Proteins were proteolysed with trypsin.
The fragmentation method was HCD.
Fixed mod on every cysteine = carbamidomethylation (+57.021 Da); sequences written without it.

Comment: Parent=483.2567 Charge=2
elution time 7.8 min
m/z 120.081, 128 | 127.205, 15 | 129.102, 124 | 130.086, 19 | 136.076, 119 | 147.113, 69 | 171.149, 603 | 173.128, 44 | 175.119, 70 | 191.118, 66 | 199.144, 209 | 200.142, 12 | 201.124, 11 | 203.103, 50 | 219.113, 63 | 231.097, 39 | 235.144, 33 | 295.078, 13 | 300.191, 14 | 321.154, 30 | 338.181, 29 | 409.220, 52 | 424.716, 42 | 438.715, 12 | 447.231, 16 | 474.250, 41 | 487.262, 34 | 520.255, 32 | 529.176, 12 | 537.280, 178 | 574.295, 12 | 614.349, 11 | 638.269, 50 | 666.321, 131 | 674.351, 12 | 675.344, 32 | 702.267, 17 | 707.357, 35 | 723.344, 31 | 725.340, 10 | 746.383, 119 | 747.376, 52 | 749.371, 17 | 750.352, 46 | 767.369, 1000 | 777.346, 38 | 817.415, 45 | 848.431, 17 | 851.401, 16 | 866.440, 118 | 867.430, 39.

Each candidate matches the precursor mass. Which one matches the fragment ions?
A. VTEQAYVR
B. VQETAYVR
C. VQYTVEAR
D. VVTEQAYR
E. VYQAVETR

Answer: D

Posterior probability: 99%
Peak annotations: 136.076 = immonium Y, 171.149 = a2, 173.128 = internal VT-CO, 175.119 = y1, 199.144 = b2, 201.124 = internal VT, 203.103 = internal TE-CO, 231.097 = internal TE, 300.191 = b3, 321.154 = y2-NH3, 338.181 = y2, 409.220 = y3, 424.716 = y7-H2O²⁺, 474.250 = p-H2O²⁺, 520.255 = y4-NH3, 537.280 = y4, 666.321 = y5, 767.369 = y6, 848.431 = y7-H2O, 866.440 = y7